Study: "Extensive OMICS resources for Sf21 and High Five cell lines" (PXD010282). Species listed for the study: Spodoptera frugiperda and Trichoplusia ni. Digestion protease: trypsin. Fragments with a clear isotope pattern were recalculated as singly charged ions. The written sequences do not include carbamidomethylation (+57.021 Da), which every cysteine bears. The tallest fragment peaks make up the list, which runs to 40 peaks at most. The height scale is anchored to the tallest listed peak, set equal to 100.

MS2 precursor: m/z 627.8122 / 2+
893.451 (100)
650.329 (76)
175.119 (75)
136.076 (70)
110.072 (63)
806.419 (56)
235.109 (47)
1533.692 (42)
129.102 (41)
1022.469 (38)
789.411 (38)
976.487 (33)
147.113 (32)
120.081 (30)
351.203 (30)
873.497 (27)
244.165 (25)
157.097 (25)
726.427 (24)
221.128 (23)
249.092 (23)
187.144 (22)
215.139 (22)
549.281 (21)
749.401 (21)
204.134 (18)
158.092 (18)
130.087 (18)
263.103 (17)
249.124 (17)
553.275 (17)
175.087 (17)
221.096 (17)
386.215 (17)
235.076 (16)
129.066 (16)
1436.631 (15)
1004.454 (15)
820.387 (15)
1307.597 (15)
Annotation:
158.092  y1-NH3
175.119  y1
187.144  a2
215.139  b2
549.281  y4
650.329  y5
749.401  y6
806.419  y7
893.451  y8
976.487  y9-CH4SO
1022.469  y9-H2O
Candidate: LTM[Oxidation]SGVTTCLR
Assignment confidence: 99%
Formula: C50H91N15O18S2 | Calculated monoisotopic mass: 1253.6108 Da | Matched intensity: 39% | Measured neutral mass: 1253.610 Da | Peptide ends: one end was not made by the enzyme | Order not shown by the fragments: L1-T2, T8-L10